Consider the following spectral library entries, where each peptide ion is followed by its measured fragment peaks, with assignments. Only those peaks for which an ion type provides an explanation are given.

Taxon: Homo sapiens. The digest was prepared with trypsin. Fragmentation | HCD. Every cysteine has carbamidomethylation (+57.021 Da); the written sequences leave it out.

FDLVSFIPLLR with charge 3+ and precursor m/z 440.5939
120.081	100	Imm-F
175.119	53	y1
183.149	33	internal IP-28
211.144	27	internal IP
213.159	12	internal LV
235.108	12	a2
249.673	321	y4^2
263.102	33	b2
271.175	13	y2-17
288.202	46	y2
376.185	38	b3
401.286	92	y3
475.256	22	b4
481.310	24	y4-17
498.338	999	y4
544.271	44	b5-18
562.285	27	b5
611.423	13	y5
681.356	10	a6
691.346	56	b6-18
709.351	64	b6
Assignment confidence: firm, 99%

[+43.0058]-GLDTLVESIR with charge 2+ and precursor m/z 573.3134
158.093	25	y1-17
173.128	27	internal SI-28
175.119	224	y1
186.124	66	a2
187.144	47	internal TL-28
189.087	37	internal DT-28
197.129	21	internal TL-18
199.072	49	internal DT-18
201.124	44	internal SI
214.119	227	b2
215.139	75	internal TL
217.082	120	internal DT
229.118	115	internal LD
271.176	54	y2-17
288.203	55	y2
312.156	200	internal LDT-18
314.208	19	internal TLV
316.151	22	internal VES
329.146	163	b3
330.166	81	internal LDT
357.226	34	y3-18
358.210	53	y3-17
375.235	265	y3
412.183	311	b4-18
429.235	24	internal DTLV
430.193	185	b4
457.751	52	y8-18^2
486.268	42	y4-18
487.252	32	y4-17
504.278	460	y4
525.267	68	b5-18
543.276	30	b5
585.336	35	y5-18
586.320	25	y5-17
603.346	999	y5
642.345	28	b6
698.418	21	y6-18
716.430	480	y6
799.468	44	y7-18
817.478	444	y7
914.494	235	y8-18
932.505	497	y8
1045.589	25	y9
Assignment confidence: firm, 99%

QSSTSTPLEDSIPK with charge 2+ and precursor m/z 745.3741
129.102	89	y1-18
147.112	72	y1
188.102	121	a2
198.087	106	b2-18
199.071	86	b2-17
216.098	228	b2
226.154	145	y2-18
244.165	792	y2
285.118	57	b3-18
303.128	50	b3
340.185	108	internal PLE
386.166	93	b4-18
387.149	161	b4-17
444.281	140	y4
449.748	111	y8^2
455.214	215	internal PLED
542.243	109	internal PLEDS
559.306	71	y5
574.249	108	b6-18
655.327	133	internal PLEDSI
688.354	103	y6
736.366	653	precursor-18^2
898.487	999	y8
999.533	277	y9
1028.448	65	b10-18
1086.563	262	y10
1115.500	86	b11-18
1187.610	139	y11
1228.562	181	b12-18
1274.653	239	y12
1361.682	67	y13
Assignment confidence: firm, 99%

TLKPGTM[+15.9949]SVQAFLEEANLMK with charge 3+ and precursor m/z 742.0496
101.071	146	Imm-Q
120.081	422	Imm-F
129.102	999	y1-18
130.086	67	y1-17
147.113	103	y1
187.144	931	a2
200.103	66	internal QA
215.139	590	b2
228.134	75	internal VQ
233.165	178	internal FL-28
242.186	70	internal LK
243.134	71	internal LE
261.160	160	internal FL
278.153	104	y2
403.165	63	internal PGTM[+15.9949]
407.709	97	b8-18^2
416.716	69	b8^2
505.282	95	y4
565.796	67	b11^2
576.319	147	y5
705.358	263	y6
814.414	84	b8-18
816.395	82	y7-18
832.423	108	b8
834.402	552	y7
931.490	105	b9
947.486	403	y8
1094.555	303	y9
1130.588	83	b11
1165.594	222	y10
1276.626	95	y11-17
1277.640	110	y11-17 M+1
1293.654	167	y11
Assignment confidence: firm, 99%

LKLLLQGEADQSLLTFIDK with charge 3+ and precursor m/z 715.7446
101.071	277	Imm-Q
102.055	200	Imm-E
120.081	947	Imm-F
129.102	806	y1-18
147.113	160	y1
242.186	233	b2
262.140	434	y2
316.113	180	internal EAD
355.271	134	b3
375.223	206	y3
468.359	211	b4
522.293	407	y4
523.794	112	y9-18^2
581.438	171	b5
623.340	793	y5
709.496	157	b6
736.424	999	y6
849.512	489	y7
895.572	133	b8
936.541	789	y8
1047.574	147	y9-17
1064.615	148	y9
1081.630	207	b10
1179.632	125	y10
Assignment confidence: firm, 99%